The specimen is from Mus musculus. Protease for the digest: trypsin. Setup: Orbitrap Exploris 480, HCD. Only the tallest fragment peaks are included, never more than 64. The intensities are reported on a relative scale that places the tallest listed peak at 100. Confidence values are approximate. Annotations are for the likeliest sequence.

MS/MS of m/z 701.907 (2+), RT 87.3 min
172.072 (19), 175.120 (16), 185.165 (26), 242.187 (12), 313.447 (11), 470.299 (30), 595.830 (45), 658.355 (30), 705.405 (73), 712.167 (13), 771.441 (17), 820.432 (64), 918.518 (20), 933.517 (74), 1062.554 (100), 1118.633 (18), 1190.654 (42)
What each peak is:
175.120: y1
705.405: y6
820.432: y7
933.517: y8
1062.554: y9
1190.654: y10
595.830: y10++
470.299: b4
185.165: a2
242.187: internal LK
Candidate: VLKEIDGFVLNR (0.99)
Mods: none
Elemental formula: C64H107N17O18
Calculated mass: 1401.7980 Da
Intensity explained: 79%